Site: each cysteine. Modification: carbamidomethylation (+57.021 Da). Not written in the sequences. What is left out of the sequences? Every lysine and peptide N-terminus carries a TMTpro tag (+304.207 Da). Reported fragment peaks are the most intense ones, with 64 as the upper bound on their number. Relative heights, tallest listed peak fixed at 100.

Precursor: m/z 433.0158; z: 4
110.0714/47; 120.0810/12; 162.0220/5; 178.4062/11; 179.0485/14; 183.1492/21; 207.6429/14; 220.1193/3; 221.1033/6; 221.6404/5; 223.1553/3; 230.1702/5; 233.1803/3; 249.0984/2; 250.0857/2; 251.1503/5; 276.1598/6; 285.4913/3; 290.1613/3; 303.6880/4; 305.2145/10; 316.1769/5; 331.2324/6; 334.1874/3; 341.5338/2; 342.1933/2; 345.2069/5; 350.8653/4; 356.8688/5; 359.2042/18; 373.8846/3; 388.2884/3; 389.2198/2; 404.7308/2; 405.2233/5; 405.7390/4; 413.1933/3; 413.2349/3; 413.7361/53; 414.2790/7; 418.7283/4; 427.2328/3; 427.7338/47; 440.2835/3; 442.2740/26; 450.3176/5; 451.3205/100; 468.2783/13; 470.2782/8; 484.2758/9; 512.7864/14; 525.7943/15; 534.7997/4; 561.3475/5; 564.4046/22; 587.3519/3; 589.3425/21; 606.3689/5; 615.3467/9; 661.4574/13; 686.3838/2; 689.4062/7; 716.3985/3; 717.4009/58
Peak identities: 451.3205 = y1 +K, 564.4046 = y2 +I, 661.4574 = y3 +P, 331.2324 = y3++, 442.2740 = b1 +H, 221.6404 = b1++, 589.3425 = b2 +F, 717.4009 = b3 +Q, 359.2042 = b3++, 427.7338 = b4++ +H, 285.4913 = b4+++, 484.2758 = b5++ +L, 534.7997 = b6++ +T, 356.8688 = b6+++, 389.2198 = b7+++ +P, 418.7283 = b4-H2O++, 525.7943 = b6-H2O++, 414.2790 = a1, 561.3475 = a2, 689.4062 = a3, 223.1553 = internal HL-CO, 251.1503 = internal HL, 413.1933 = internal FQH, 110.0714 = imm. H, 120.0810 = imm. F, 305.2145 = intact tag
Putative peptide: HFQHLTPIK 0.99
Calculated monoisotopic mass: 1728.0332 Da; Mass error: +0.5 ppm; Intensity explained: 63%; Backbone bonds with an ion: 8 of 8; Species: Homo sapiens; Measured neutral mass: 1728.034 Da; Order not fixed by the main ion series: none

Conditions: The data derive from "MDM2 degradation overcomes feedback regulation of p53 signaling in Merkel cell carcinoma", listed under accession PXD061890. Source species: Homo sapiens. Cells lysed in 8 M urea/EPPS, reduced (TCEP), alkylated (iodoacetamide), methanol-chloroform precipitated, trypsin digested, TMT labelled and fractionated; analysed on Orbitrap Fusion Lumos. Proteins were subjected to digestion with trypsin. How were the spectra acquired? On Orbitrap Fusion Lumos, using HCD.